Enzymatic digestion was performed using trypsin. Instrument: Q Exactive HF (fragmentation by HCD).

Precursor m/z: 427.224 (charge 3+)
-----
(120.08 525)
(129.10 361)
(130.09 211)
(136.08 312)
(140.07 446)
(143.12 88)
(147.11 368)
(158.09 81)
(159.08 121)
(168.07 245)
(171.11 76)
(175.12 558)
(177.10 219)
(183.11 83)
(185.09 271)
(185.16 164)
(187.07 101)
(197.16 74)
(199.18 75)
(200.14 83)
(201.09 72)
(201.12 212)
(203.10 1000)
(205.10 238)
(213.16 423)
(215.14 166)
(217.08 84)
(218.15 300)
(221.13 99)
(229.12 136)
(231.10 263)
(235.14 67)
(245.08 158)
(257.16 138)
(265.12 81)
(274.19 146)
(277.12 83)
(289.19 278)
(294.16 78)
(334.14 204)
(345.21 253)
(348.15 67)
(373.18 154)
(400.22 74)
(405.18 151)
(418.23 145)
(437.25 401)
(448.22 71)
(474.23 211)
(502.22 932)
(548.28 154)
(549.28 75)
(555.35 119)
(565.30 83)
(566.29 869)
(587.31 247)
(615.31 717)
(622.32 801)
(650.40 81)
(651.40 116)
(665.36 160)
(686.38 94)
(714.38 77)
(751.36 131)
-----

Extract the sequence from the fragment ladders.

For precursor m/z 427.224 and charge 3+: neutral mass 1278.650 Da.

y series (read from the C-terminus; start 19.018, water plus a proton):
y1 175.12: +156.10 = R
y2 274.19: +99.07 = V
y3 437.25: +163.06 = Y
y4 566.29: +129.04 = E
y5 665.36: +99.07 = V
The whole peptide (MH+) lies 614.30 above the last y ion, matching an unassigned stretch

The b ladder begins at 1.007 (a proton) and is read from the N-terminus:
b(n) 373.18: +372.17 = tentatively W + W
b(n) 502.22: +129.04 = E
b(n) 615.31: +113.09 = L/I
b(n) 714.38: +99.07 = V

That gives [372.17 Da]ELVEYVR; these steps do not settle the rest. Each L may be isoleucine.

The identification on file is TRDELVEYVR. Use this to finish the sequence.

372.17 Da is TRD, whose residues add up to 372.176.
Calculated mass 1278.657 Da; observed 1278.650 Da.

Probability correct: 0.99
Assigned peaks: 502.22 is b4, 566.29 is y4, 615.31 is b5, 175.12 is y1, 437.25 is y3, 136.08 is immonium Y, 587.31 is a5, 474.23 is a4, 665.36 is y5, 373.18 is b3, 548.28 is y4-H2O, 274.19 is y2, 257.16 is y2-NH3, 686.38 is a6, 158.09 is y1-NH3, 714.38 is b6